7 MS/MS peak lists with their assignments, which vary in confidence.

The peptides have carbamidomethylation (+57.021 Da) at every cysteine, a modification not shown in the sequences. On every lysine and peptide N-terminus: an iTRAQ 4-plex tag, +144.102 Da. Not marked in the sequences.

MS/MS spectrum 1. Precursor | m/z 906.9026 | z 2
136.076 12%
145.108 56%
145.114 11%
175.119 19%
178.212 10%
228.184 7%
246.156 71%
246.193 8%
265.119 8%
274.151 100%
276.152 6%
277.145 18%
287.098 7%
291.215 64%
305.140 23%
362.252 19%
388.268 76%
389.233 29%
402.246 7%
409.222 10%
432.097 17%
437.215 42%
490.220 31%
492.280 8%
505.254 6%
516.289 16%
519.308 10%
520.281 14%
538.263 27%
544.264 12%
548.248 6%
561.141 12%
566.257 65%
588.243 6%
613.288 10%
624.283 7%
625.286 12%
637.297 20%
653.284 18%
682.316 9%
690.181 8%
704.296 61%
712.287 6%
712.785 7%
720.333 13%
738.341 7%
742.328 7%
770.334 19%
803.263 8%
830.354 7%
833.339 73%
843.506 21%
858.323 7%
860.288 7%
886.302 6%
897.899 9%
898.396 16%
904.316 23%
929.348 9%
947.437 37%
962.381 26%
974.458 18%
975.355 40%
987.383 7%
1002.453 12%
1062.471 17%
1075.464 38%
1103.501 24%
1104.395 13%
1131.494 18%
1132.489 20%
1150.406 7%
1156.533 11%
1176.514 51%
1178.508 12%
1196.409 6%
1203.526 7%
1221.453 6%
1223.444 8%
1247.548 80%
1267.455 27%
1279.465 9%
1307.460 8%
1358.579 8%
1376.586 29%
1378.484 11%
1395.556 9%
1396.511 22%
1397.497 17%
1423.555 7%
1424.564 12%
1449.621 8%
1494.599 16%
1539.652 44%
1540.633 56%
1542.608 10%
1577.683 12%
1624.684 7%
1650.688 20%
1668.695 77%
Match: EYEATLEECCAK, carrying a sodium ion in place of a proton (+21.982 Da) at an undetermined site - probable, 90%
Protein's organism: Bos taurus
Peak assignments: 291.22 [y1]; 362.25 [y2]; 682.32 [y4]; 962.38 [y6]; 1075.46 [y7]; 1176.51 [y8]; 1247.55 [y9]; 624.28 [y9^2+]; 1376.59 [y10]; 1539.65 [y11]; 770.33 [y11^2+]; 274.15 [b1]; 437.22 [b2]; 566.26 [b3]; 637.30 [b4]; 738.34 [b5]; 1002.45 [b7]; 1131.49 [b8]; 505.25 [y3-NH3]; 1358.58 [y10-H2O]; 548.25 [b3-H2O]; 720.33 [b5-H2O]; 246.16 [a1]; 409.22 [a2]; 538.26 [a3]; 974.46 [a7]; 1103.50 [a8]; 897.90 [precursor-H2O^2+]; 898.40 [precursor-NH3^2+]; 136.08 [Imm-Y]; 145.11 [intact tag]; 1132.49 [b8 13C]

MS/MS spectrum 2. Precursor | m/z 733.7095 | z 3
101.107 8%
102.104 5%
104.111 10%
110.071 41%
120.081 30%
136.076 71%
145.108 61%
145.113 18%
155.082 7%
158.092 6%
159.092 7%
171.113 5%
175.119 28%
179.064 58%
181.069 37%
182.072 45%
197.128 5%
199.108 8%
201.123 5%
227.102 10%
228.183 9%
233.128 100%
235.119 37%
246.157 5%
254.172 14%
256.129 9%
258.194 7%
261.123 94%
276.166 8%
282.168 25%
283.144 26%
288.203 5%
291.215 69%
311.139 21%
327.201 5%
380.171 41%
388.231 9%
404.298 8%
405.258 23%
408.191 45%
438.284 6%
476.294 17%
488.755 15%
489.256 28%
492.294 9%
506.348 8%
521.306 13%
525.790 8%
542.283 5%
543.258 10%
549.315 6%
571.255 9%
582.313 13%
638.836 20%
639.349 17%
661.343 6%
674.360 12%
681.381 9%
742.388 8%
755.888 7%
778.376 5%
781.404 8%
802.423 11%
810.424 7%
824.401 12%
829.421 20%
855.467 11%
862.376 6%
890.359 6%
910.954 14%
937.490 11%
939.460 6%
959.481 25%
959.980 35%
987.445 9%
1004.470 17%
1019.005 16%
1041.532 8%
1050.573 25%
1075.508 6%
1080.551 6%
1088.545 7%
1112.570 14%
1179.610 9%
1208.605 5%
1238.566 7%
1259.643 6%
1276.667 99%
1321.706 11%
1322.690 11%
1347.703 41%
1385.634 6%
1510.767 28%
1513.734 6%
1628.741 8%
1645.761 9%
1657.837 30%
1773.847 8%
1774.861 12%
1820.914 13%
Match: no confident match

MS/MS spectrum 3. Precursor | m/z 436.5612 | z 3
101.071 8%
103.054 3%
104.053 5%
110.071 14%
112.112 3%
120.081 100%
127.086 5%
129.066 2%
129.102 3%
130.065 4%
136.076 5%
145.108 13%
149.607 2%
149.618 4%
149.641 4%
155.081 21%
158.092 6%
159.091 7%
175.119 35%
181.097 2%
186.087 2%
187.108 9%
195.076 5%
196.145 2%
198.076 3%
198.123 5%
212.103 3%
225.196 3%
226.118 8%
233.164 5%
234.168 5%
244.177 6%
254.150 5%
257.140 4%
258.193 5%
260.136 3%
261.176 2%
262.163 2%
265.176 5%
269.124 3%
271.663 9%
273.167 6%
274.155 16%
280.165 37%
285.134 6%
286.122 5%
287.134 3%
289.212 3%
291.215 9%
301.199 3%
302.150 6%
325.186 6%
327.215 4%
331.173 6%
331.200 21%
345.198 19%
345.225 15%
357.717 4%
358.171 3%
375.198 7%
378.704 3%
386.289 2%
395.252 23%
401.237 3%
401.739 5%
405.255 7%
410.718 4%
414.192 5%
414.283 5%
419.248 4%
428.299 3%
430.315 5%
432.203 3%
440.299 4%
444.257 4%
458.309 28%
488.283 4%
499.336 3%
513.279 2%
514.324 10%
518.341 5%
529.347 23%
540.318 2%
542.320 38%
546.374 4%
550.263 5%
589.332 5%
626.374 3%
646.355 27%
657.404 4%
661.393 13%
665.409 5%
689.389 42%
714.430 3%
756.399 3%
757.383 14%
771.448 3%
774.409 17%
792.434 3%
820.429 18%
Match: LHFFMPGFAP - probable, 95%
Mass error: -2.8 ppm | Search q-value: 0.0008 | Order taken from the database: P6-F8, A9-P10
Peak assignments: 187.11 [y2]; 258.19 [b1]; 395.25 [b2]; 542.32 [b3]; 271.66 [b3^2+]; 689.39 [b4]; 345.20 [b4^2+]; 820.43 [b5]; 410.72 [b5^2+]; 514.32 [a3]; 661.39 [a4]; 792.43 [a5]; 286.12 [internal-MPG]; 302.15 [internal-PGF]; 432.20 [internal-HFF]; 104.05 [Imm-M]; 110.07 [Imm-H]; 120.08 [Imm-F]; 145.11 [intact tag]

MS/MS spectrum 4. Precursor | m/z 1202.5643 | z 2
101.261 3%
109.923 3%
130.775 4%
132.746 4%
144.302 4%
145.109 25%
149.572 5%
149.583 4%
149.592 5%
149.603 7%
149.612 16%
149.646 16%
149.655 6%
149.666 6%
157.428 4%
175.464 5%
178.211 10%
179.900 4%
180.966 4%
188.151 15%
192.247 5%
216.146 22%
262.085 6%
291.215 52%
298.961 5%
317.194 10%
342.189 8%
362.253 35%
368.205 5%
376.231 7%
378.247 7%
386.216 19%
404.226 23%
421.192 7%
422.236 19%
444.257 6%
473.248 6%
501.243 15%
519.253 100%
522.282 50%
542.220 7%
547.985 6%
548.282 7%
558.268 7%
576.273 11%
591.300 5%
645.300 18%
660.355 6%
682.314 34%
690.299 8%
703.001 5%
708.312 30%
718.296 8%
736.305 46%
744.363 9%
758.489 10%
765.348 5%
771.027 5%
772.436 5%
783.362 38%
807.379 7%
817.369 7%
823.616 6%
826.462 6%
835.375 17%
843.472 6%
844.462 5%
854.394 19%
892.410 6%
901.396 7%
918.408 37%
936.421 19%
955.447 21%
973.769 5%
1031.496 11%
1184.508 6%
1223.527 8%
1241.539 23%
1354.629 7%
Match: ATSN[Deamidated]GCVTIIGGGDTATCCAK picked at isotope +1 - probable, 90%
Protein's organism: Mus musculus | Order taken from the database: G12-D14
Peak assignments: 291.22 [y1]; 362.25 [y2]; 522.28 [y3]; 682.31 [y4]; 783.36 [y5]; 854.39 [y6]; 955.45 [y7]; 1184.51 [y10]; 1241.54 [y11]; 1354.63 [y12]; 216.15 [b1]; 317.19 [b2]; 404.23 [b3]; 519.25 [b4]; 576.27 [b5]; 736.31 [b6]; 835.38 [b7]; 936.42 [b8]; 765.35 [y5-H2O]; 1223.53 [y11-H2O]; 386.22 [b3-H2O]; 501.24 [b4-H2O]; 558.27 [b5-H2O]; 718.30 [b6-H2O]; 817.37 [b7-H2O]; 918.41 [b8-H2O]; 1031.50 [b9-H2O]; 188.15 [a1]; 376.23 [a3]; 548.28 [a5]; 708.31 [a6]; 807.38 [a7]; 262.09 [internal-TC]; 145.11 [intact tag]

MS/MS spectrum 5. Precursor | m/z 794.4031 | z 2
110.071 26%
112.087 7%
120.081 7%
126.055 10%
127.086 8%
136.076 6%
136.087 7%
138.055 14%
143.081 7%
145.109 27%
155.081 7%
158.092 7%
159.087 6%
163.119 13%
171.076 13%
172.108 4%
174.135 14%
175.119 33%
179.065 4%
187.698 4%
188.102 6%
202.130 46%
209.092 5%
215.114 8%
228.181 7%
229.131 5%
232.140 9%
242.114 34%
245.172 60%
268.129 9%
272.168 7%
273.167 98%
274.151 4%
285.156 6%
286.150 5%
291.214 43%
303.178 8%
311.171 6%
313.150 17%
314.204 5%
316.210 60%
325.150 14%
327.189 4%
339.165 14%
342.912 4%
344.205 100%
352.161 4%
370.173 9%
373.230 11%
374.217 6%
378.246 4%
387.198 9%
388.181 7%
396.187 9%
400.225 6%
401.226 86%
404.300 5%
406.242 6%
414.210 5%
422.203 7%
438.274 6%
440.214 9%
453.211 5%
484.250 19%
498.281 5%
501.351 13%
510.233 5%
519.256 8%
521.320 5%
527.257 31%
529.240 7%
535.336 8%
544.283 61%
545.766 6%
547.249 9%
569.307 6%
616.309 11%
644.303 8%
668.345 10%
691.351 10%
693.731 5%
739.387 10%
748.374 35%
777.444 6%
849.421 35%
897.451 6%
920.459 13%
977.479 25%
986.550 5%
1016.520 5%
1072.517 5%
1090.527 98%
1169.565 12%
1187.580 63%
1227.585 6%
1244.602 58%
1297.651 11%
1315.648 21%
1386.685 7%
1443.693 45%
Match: GAAGPP[Oxidation]GATGFP[Oxidation]GAAGR - favoured, 75%
Peak assignments: 175.12 [y1]; 232.14 [y2]; 303.18 [y3]; 374.22 [y4]; 544.28 [y6]; 691.35 [y7]; 748.37 [y8]; 849.42 [y9]; 920.46 [y10]; 977.48 [y11]; 1090.53 [y12]; 545.77 [y12^2+]; 1187.58 [y13]; 1244.60 [y14]; 1315.65 [y15]; 1386.69 [y16]; 202.13 [b1]; 273.17 [b2]; 344.21 [b3]; 401.23 [b4]; 498.28 [b5]; 668.35 [b7]; 739.39 [b8]; 897.45 [b10]; 158.09 [y1-NH3]; 215.11 [y2-NH3]; 286.15 [y3-NH3]; 414.21 [y5-NH3]; 527.26 [y6-NH3]; 1072.52 [y12-H2O]; 1169.57 [y13-H2O]; 1227.59 [y14-NH3]; 174.14 [a1]; 245.17 [a2]; 316.21 [a3]; 373.23 [a4]; 127.09 [internal-GP-CO]; 143.08 [internal-AA]; 155.08 [internal-GP]; 171.08 [internal-P[Oxidation]G]; 242.11 [internal-P[Oxidation]GA]; 268.13 [internal-GPP[Oxidation]]; 313.15 [internal-P[Oxidation]GAA]; 325.15 [internal-GPP[Oxidation]G]; 339.17 [internal-AGPP[Oxidation]]; 370.17 [internal-P[Oxidation]GAAG]; 440.21 [internal-PP[Oxidation]GAT]; 547.25 [internal-P[Oxidation]GATGF]; 112.09 [Imm-R-NH3]; 120.08 [Imm-F]; 145.11 [intact tag]

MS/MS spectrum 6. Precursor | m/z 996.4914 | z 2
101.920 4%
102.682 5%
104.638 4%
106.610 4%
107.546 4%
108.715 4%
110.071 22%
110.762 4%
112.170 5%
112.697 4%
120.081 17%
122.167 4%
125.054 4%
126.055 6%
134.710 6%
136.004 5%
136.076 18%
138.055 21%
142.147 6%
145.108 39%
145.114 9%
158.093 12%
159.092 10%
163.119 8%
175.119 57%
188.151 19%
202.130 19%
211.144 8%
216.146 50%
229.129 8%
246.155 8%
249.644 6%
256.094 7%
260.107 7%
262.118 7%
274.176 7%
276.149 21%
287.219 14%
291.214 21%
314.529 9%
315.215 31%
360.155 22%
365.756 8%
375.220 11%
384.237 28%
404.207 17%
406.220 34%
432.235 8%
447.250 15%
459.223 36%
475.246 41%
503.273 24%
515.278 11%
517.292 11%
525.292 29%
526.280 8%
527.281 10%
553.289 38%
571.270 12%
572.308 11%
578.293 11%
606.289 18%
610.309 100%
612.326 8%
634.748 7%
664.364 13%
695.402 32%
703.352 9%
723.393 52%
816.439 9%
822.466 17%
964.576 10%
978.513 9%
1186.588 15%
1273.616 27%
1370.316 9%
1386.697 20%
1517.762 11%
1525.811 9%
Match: AVCMLSN[Ammonia-loss]TTAIAEAWAR - favoured, 70%
Peak assignments: 175.12 [y1]; 246.16 [y2]; 432.24 [y3]; 503.27 [y4]; 703.35 [y6]; 816.44 [y7]; 1186.59 [y11]; 1273.62 [y12]; 1386.70 [y13]; 216.15 [b1]; 315.22 [b2]; 475.25 [b3]; 606.29 [b4]; 158.09 [y1-NH3]; 229.13 [y2-NH3]; 188.15 [a1]; 287.22 [a2]; 447.25 [a3]; 578.29 [a4]; 159.09 [Imm-W]; 145.11 [intact tag]

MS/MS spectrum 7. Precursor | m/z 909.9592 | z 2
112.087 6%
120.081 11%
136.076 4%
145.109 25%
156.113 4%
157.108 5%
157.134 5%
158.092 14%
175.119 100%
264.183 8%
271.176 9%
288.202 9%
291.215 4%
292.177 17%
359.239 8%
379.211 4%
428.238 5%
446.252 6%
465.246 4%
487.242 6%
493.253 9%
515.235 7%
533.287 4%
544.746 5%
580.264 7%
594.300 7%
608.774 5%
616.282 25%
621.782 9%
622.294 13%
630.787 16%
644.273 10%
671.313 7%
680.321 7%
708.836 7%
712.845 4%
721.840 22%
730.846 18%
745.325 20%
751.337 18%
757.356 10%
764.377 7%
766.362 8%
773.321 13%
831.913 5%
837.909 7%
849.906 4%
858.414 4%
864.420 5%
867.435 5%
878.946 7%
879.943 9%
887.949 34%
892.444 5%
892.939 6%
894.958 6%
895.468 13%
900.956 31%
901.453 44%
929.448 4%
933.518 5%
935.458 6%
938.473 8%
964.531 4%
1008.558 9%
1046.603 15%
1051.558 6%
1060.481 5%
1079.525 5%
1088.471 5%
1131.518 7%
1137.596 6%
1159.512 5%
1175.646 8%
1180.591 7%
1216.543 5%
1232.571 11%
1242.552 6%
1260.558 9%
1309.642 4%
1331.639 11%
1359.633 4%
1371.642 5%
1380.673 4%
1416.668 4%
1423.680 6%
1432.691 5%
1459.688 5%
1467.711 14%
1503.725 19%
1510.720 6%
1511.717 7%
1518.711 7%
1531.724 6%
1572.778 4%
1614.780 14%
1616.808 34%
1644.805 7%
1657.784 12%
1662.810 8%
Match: FSNEEIAMATVTALR plus a sodium ion in place of a proton (+21.982 Da), site not determined - probable, 90%
Peak assignments: 175.12 [y1]; 288.20 [y2]; 359.24 [y3]; 933.52 [y9]; 1046.60 [y10]; 1175.65 [y11]; 764.38 [y14^2+]; 292.18 [b1]; 379.21 [b2]; 493.25 [b3]; 644.27 [b4]; 773.32 [b5]; 1088.47 [b8]; 1159.51 [b9]; 1260.56 [b10]; 1359.63 [b11]; 1531.72 [b13]; 1644.81 [b14]; 157.11 [y1-H2O]; 158.09 [y1-NH3]; 271.18 [y2-NH3]; 1309.64 [y12-NH3]; 1423.68 [y13-NH3]; 1510.72 [y14-NH3]; 1242.55 [b10-H2O]; 264.18 [a1]; 616.28 [a4]; 745.33 [a5]; 1060.48 [a8]; 1131.52 [a9]; 1232.57 [a10]; 1331.64 [a11]; 1503.73 [a13]; 1616.81 [a14]; 900.96 [precursor-H2O^2+]; 901.45 [precursor-NH3^2+]; 112.09 [Imm-R-NH3]; 120.08 [Imm-F]; 145.11 [intact tag]; 1511.72 [y14-NH3 13C]

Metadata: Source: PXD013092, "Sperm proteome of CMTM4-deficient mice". Biological source: Mus musculus. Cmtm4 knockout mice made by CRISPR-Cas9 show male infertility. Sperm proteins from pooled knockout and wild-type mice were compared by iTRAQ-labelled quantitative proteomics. Proteolysis: trypsin. The mass spectrometer was Q Exactive.